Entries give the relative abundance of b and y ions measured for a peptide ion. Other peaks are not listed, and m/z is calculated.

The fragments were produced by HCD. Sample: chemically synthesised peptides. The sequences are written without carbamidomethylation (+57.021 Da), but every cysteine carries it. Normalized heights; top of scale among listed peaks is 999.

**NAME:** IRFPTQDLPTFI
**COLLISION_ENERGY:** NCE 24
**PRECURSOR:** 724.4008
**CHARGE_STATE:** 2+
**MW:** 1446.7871
|ProductMz|Relative|assignment|
|:-:|:-:|:-:|
|132.102|20|y1|
|270.192|60|b2|
|279.170|290|y2|
|380.218|10|y3|
|417.261|40|b3|
|429.727|20|b7++|
|477.271|729|y4|
|486.269|80|b8++|
|534.795|80|b9++|
|585.319|180|b10++|
|590.355|40|y5|
|615.361|20|b5|
|658.854|250|b11++|
|743.420|50|b6|
|858.447|140|b7|
|971.531|999|b8|
|1031.541|30|y9|
|1169.631|300|b10|
|1178.609|70|y10|
|1316.700|60|b11|
//

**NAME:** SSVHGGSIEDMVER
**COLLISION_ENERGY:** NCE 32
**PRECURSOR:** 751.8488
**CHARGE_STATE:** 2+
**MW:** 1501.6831
|ProductMz|Relative|assignment|
|:-:|:-:|:-:|
|175.071|20|b2|
|175.119|200|y1|
|304.162|20|y2|
|403.230|20|y3|
|411.199|170|b4|
|468.220|50|b5|
|485.217|10|b10++|
|525.242|20|b6|
|534.270|240|y4|
|615.283|799|y11++|
|649.297|60|y5|
|664.817|80|y12++|
|708.333|10|y13++|
|778.340|80|y6|
|891.424|60|y7|
|969.427|80|b10|
|978.456|80|y8|
|1035.478|280|y9|
|1092.499|999|y10|
|1100.468|20|b11|
|1229.558|180|y11|
|1328.579|20|b13|
//

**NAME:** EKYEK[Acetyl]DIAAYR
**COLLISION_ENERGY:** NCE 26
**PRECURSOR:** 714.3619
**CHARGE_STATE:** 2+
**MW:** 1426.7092
|ProductMz|Relative|assignment|
|:-:|:-:|:-:|
|175.119|90|y1|
|258.145|110|b2|
|338.182|90|y2|
|409.219|150|y3|
|421.208|180|b3|
|439.740|30|y7++|
|480.257|230|y4|
|550.251|70|b4|
|585.793|140|y9++|
|593.341|230|y5|
|649.841|280|y10++|
|708.367|370|y6|
|720.356|50|b5|
|835.383|80|b6|
|878.473|380|y7|
|948.467|40|b7|
|1007.516|480|y8|
|1019.504|30|b8|
|1090.542|30|b9|
|1170.579|999|y9|
|1253.605|30|b10|
//

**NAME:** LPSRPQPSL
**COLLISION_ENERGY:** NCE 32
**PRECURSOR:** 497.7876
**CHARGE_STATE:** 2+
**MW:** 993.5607
|ProductMz|Relative|assignment|
|:-:|:-:|:-:|
|132.102|80|y1|
|211.144|80|b2|
|219.134|90|y2|
|298.176|40|b3|
|316.187|509|y3|
|340.198|160|b6++|
|388.724|40|b7++|
|432.240|220|b8++|
|441.246|679|y8++|
|454.277|100|b4|
|541.298|50|y5|
|551.330|40|b5|
|679.389|709|b6|
|697.399|50|y6|
|784.431|619|y7|
|863.473|140|b8|
|881.484|999|y8|
//

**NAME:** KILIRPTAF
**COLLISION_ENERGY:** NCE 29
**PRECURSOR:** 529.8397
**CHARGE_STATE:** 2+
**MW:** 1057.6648
|ProductMz|Relative|assignment|
|:-:|:-:|:-:|
|166.086|760|y1|
|237.123|30|y2|
|242.186|209|b2|
|355.270|75|b3|
|411.782|30|b7++|
|435.224|75|y4|
|447.300|119|b8++|
|468.354|30|b4|
|591.325|119|y5|
|624.456|45|b5|
|704.409|224|y6|
|817.493|999|y7|
|893.593|30|b8|
|930.577|477|y8|
//

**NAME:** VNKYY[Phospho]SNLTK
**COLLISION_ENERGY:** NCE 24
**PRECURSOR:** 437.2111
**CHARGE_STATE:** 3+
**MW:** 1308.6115
|ProductMz|Relative|assignment|
|:-:|:-:|:-:|
|147.113|40|y1|
|214.119|20|b2|
|248.160|50|y2|
|361.245|30|y3|
|374.657|20|b5++|
|475.287|20|y4|
|484.710|20|y7++|
|505.277|10|b4|
|548.757|200|y8++|
|562.320|60|y5|
|605.779|999|y9++|
|805.349|50|y6|
|968.412|80|y7|
//

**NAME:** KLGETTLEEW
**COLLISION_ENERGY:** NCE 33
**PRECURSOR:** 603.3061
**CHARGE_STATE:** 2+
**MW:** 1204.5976
|ProductMz|Relative|assignment|
|:-:|:-:|:-:|
|205.097|999|y1|
|242.186|30|b2|
|299.208|20|b3|
|334.140|80|y2|
|428.250|70|b4|
|529.298|50|b5|
|630.346|130|b6|
|743.430|230|b7|
|872.472|320|b8|
|1001.515|280|b9|
//

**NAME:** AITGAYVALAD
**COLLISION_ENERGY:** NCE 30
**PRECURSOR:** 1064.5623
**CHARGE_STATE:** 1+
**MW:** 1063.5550
|ProductMz|Relative|assignment|
|:-:|:-:|:-:|
|185.128|200|b2|
|286.176|90|b3|
|343.198|230|b4|
|414.235|699|b5|
|577.298|999|b6|
|676.366|799|b7|
|747.404|909|b8|
|860.488|160|b9|
//

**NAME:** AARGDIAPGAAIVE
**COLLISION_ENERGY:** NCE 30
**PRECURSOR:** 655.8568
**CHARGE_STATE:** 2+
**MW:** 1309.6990
|ProductMz|Relative|assignment|
|:-:|:-:|:-:|
|148.060|140|y1|
|247.129|490|y2|
|360.213|30|y3|
|376.706|30|b8++|
|405.217|170|b9++|
|440.735|819|b10++|
|471.231|50|b5|
|476.254|719|b11++|
|532.796|90|b12++|
|584.315|80|b6|
|655.352|649|b7|
|656.361|320|y7|
|727.398|10|y8|
|809.426|60|b9|
|880.464|170|b10|
|951.501|999|b11|
|1064.585|480|b12|
|1163.653|20|b13|
//

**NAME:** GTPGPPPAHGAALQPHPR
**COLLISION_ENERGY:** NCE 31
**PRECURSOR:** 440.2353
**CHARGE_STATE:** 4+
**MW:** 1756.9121
|ProductMz|Relative|assignment|
|:-:|:-:|:-:|
|159.076|90|b2|
|175.119|50|y1|
|205.119|10|y3++|
|253.645|160|y4++|
|272.172|300|y2|
|361.865|80|y10+++|
|374.217|20|y6++|
|409.231|80|y3|
|409.735|20|y7++|
|417.895|40|y12+++|
|450.246|210|y13+++|
|473.764|60|y9++|
|482.597|110|y14+++|
|501.604|50|y15+++|
|506.283|999|y4|
|533.955|10|y16+++|
|542.294|120|y10++|
|577.812|30|y11++|
|626.339|170|y12++|
|634.342|130|y5|
|674.865|729|y13++|
|723.392|40|y14++|
|747.426|80|y6|
|751.902|80|y15++|
|818.463|50|y7|
|889.500|30|y8|
|946.522|120|y9|
|1083.581|20|y10|
|1251.671|30|y12|
|1252.643|10|b14|
|1348.723|10|y13|
//

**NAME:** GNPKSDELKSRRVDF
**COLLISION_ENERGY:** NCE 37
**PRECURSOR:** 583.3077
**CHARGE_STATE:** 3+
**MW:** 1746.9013
|ProductMz|Relative|assignment|
|:-:|:-:|:-:|
|166.086|30|y1|
|172.072|150|b2|
|269.124|10|b3|
|510.801|90|y8++|
|575.322|270|y9++|
|632.836|80|y10++|
|676.352|999|y11++|
|740.399|559|y12++|
|788.926|699|y13++|
//

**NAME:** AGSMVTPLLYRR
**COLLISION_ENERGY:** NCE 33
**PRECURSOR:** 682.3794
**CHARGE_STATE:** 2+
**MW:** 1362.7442
|ProductMz|Relative|assignment|
|:-:|:-:|:-:|
|129.066|64|b2|
|175.119|960|y1|
|216.098|563|b3|
|331.220|51|y2|
|347.138|448|b4|
|409.256|653|y6++|
|446.207|179|b5|
|459.780|333|y7++|
|494.283|115|y3|
|509.314|179|y8++|
|547.254|141|b6|
|574.834|256|y9++|
|607.367|115|y4|
|618.350|333|y10++|
|646.861|179|y11++|
|720.452|51|y5|
|817.504|999|y6|
|918.552|500|y7|
|1017.620|154|y8|
|1189.640|269|b11|
//